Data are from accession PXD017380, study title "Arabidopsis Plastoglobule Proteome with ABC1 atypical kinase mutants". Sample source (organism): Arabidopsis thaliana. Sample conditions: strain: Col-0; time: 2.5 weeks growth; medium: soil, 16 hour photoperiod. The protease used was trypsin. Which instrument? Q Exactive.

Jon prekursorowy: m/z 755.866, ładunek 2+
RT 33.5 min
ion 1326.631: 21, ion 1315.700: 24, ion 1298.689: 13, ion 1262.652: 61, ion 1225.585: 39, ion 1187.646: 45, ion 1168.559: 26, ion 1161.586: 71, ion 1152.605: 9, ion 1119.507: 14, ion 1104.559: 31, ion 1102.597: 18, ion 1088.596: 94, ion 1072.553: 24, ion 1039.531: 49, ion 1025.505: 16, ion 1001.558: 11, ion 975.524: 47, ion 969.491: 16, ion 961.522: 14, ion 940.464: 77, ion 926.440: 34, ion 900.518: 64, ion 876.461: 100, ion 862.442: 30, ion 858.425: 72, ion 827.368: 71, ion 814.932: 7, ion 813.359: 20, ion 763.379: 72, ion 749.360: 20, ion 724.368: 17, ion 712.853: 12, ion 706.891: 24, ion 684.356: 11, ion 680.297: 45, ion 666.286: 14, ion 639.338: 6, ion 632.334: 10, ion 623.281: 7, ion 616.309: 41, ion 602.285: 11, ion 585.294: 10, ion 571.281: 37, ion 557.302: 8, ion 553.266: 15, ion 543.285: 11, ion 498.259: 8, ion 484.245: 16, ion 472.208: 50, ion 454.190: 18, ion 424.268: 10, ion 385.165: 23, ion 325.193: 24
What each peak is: 454.190 = b5-H2O, 472.208 = b5, 553.266 = b6-H2O, 571.281 = b6, 623.281 = y5, 680.297 = y6, 684.356 = b7, 827.368 = y7, 876.461 = y8-CH4SO, 940.464 = y8, 975.524 = y9-CH4SO, 1039.531 = y9, 1104.559 = y10-CH4SO, 1161.586 = y11-CH4SO, 1168.559 = y10, 1225.585 = y11, 1326.631 = y12
Top hit: SPTGEVIFGGE(+14.02)TM(+15.99)R, 80%; or SPTGEVIFGGETM(+15.99)R(+14.02), 10%
These differ only in where the modification sits.
Source protein: Photosystem II CP43 reaction center protein (psbC, P56778)
Protein positions: 344-357
Neutral mass: 1509.717 Da